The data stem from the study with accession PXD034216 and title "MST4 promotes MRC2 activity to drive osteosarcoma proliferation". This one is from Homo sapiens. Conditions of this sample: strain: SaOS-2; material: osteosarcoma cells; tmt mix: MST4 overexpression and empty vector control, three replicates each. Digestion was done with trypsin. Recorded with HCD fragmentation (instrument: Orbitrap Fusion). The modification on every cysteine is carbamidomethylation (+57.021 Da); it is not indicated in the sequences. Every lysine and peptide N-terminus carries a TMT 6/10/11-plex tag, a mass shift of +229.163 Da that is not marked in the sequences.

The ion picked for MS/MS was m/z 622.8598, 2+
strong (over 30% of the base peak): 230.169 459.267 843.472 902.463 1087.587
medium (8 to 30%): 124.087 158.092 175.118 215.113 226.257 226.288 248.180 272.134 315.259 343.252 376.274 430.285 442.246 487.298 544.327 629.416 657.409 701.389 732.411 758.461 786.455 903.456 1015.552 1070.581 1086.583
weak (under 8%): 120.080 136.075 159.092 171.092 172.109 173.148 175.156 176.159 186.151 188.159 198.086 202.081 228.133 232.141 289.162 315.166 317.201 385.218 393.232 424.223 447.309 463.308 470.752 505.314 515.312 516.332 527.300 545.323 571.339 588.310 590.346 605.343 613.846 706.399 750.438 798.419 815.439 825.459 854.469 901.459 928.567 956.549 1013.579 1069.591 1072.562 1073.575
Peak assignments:
175.118 y1
232.141 y2
289.162 y3
459.267 y5
588.310 y6
701.389 y7
815.439 y8
902.463 y9
343.252 b1
430.285 b2
544.327 b3
657.409 b4
786.455 b5
843.472 b6
956.549 b7
1013.579 b8
158.092 y1-17
215.113 y2-17
272.134 y3-17
385.218 y4-17
442.246 y5-17
798.419 y8-17
527.300 b3-17
825.459 b6-18
315.259 a1
516.332 a3
629.416 a4
758.461 a5
928.567 a7
613.846 prec-18^2+
202.081 internal SN
228.133 internal NL
315.166 internal SNL
230.169 cleaved tag
ID: LSNLEGLGGR
Confidence in the match: 0.99
Theoretical neutral mass: 1243.7087 Da; Mass error: -3.0 ppm; Share of listed intensity explained: 61%; Cleavages seen: 9 of 9; From protein: Chondroitin sulfate glucuronyltransferase (CHPF2, Q9P2E5); Location: 747-756; Measured neutral mass: 1243.705 Da; Order not shown by the fragments: none